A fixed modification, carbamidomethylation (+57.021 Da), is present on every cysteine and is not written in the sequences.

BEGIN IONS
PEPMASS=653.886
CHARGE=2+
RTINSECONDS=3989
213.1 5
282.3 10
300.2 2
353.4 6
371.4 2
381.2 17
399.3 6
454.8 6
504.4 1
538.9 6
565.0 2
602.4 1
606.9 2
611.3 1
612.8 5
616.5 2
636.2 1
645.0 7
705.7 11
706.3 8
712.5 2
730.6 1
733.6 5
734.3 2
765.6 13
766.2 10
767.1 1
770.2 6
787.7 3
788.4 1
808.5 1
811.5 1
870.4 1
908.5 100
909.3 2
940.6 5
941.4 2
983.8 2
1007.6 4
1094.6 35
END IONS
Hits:
#1 VLSVPVTYTSLK [0.99]
Modified residues: none; Monoisotopic mass: 1305.7544 Da; Bond coverage: 4 of 11; Measured neutral mass: 1305.757 Da
Assignments: 213.1 is b2 | 282.3 is b3-H2O | 300.2 is b3 | 371.4 is a4 | 381.2 is b4-H2O | 399.3 is b4 | 454.8 is y8++ | 538.9 is y10-H2O++ | 645.0 is p-H2O++ | 712.5 is y6 | 908.5 is y8 | 909.3 is y8 M+1 | 1007.6 is y9 | 1094.6 is y10

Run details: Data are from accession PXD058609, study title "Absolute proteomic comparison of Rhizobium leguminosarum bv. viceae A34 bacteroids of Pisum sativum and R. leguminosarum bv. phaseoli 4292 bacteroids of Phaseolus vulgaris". The sample: material: root nodule bacteroids. Proteins were cut into peptides with trypsin. Acquisition details: instrument LTQ Orbitrap, fragmentation CID. Low-resolution MS/MS; allow 0.5 m/z on fragment masses.